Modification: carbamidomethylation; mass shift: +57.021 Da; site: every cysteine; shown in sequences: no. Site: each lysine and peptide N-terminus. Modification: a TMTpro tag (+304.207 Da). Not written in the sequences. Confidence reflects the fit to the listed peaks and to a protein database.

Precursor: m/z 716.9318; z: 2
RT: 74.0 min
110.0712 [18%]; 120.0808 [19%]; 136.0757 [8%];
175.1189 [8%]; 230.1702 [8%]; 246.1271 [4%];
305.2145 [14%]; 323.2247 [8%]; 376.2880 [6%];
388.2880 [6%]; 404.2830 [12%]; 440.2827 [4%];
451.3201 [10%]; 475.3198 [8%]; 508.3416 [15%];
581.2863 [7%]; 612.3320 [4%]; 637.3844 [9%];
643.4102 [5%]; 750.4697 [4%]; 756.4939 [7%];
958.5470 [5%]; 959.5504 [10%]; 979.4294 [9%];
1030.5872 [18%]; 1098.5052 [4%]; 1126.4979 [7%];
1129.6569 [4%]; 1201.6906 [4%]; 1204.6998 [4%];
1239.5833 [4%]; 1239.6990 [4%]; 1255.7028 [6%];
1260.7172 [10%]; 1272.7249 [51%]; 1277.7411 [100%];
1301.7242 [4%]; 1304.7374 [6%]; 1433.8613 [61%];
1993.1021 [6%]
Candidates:
  VAPALFIGNAR (very likely)
Monoisotopic mass: 1431.8523 Da
Bond coverage: 5 of 10
Protein match: Dual specificity phosphatase 28 (Dusp28, A0ABK0LCV3)
Location: 14-24
Protein's organism: Rattus norvegicus
Peak identities: imm F at 120.0808, whole tag at 305.2145, b1+ at 404.2830, y1+ at 175.1189, b2+ at 475.3198, b5+ at 756.4939, a1+ at 376.2880, y9+ at 958.5470, b4+ at 643.4102

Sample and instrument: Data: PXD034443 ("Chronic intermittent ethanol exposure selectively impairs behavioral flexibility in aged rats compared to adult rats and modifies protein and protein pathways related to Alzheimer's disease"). The sample was prepared from Rattus norvegicus. Sample conditions: material: hippocampus; time: young adult (8 weeks old at start); tmt mix: ethanol gavage and water gavage rats; fraction: 19. Digestion of the proteins employed trypsin. The instrument in this experiment was Q Exactive HF.